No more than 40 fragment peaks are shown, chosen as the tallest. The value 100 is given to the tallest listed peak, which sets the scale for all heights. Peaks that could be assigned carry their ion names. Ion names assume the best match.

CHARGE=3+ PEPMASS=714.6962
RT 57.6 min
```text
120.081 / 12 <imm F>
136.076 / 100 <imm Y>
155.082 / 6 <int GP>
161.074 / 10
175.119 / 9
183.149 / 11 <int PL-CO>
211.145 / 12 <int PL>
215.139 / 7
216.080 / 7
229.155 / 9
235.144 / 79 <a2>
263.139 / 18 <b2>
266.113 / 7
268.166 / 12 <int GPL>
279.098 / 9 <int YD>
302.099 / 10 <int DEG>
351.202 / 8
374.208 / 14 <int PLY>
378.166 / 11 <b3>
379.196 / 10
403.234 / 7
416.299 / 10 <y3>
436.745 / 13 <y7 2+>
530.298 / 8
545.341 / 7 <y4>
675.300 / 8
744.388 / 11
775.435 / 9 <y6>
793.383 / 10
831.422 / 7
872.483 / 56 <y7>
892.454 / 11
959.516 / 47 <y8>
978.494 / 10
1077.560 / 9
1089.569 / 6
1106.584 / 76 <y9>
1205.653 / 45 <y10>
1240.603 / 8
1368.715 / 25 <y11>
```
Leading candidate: VYDEGPLYVFSPTEELRK
Posterior probability: 99%
Runners-up: -
Chemical formula: C99H148N22O31
Monoisotopic mass: 2141.0681 Da
Error: -0.6 ppm
Share of listed intensity explained: 79%
Protein: Tyrosine-protein kinase BTK (BTK, Q06187)
Protein positions: 105-122
Species: Homo sapiens
Order not fixed by the main ion series: V1-Y2, E4-L7, T13-E14, L16-K18

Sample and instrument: The biological material was derived from Homo sapiens. Conditions of this sample: clinical group: histologically normal; time: adult; material: monocytes; extract: basic reversed-phase peptide fractionation; method: basic reversed-phase fractionation, LTQ Orbitrap Elite; fraction: 27. The technique used to fragment the peptides was HCD.